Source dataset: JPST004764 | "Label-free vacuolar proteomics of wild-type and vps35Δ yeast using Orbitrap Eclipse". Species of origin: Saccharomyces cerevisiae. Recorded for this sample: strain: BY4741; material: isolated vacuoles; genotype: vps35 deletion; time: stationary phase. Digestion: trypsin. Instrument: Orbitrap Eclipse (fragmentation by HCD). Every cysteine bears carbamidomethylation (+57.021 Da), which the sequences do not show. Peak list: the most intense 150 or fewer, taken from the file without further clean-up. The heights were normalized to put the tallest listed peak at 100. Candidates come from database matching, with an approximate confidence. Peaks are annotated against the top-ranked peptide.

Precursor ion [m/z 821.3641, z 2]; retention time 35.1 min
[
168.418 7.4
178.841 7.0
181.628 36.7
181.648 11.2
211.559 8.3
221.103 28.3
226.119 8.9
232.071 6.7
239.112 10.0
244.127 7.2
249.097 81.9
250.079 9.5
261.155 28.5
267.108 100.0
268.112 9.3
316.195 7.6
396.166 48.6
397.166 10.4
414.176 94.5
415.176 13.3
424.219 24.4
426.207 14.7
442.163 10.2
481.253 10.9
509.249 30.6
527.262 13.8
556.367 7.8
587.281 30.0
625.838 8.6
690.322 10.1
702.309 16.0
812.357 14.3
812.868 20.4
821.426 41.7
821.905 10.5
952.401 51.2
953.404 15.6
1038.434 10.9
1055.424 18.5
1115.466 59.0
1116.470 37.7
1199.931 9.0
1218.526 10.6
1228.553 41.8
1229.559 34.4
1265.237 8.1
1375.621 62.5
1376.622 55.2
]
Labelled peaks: y2 +NK = 261.155, y3 +Y = 424.219, y4 +Y = 587.281, y5 +D = 702.309, y7 +SY = 952.401, y8 +Y = 1115.466, y9 +L = 1228.553, y10 +F = 1375.621, b2 +EH = 267.108, b3 +F = 414.176, b4 +L = 527.262, b5 +Y = 690.322, y2-NH3 = 244.127, b2-H2O = 249.097, b3-H2O = 396.166, b4-H2O = 509.249, a2 = 239.112, p-H2O++ = 812.357, int YDY = 442.163, b2 iso1 = 268.112, b3-H2O iso1 = 397.166, b3 iso1 = 415.176, y7 iso1 = 953.404, y8 iso1 = 1116.470, y9 iso1 = 1229.559, y10 iso1 = 1376.622
Top candidate: EHFLYSYDYYNK
Match confidence: firm
PTMs: none
Molecular formula: C79H100N16O23
Calculated mass: 1640.7147 Da
Backbone bonds with an ion: 8 of 11
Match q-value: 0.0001
Source protein: Transmembrane 9 superfamily member 2 (TMN2, Q04562)
Taxon: Saccharomyces cerevisiae
Precursor neutral mass: 1640.714 Da
Stretches of unproven order: E1-H2, S6-Y7, N11-K12